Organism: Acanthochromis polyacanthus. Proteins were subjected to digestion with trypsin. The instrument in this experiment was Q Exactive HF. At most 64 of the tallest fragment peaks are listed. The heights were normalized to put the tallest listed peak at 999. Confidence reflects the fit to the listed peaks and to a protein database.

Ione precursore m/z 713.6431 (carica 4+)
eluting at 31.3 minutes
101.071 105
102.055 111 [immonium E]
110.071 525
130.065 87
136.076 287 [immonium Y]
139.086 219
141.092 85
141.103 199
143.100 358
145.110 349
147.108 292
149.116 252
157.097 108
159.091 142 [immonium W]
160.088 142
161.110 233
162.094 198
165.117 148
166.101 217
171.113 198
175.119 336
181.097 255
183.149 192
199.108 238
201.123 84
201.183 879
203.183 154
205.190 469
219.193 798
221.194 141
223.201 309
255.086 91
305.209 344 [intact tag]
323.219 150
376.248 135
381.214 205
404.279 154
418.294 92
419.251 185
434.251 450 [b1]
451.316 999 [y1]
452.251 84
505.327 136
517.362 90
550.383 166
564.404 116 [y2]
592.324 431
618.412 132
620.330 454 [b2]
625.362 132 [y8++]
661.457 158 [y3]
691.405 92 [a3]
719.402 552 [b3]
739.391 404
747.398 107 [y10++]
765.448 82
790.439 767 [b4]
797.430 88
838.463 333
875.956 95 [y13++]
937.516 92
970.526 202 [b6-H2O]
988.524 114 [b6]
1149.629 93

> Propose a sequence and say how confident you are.
#1 [iTRAQ8plex]-EWVAPTISAVEN[Deamidated]DRGPYPLK[iTRAQ8plex] - 0.95

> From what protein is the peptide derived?
Cadherin-1 (A0A3Q1G2U5), residues 134 to 153.

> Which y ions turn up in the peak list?
y1, y2, y3, y8, y10 and y13.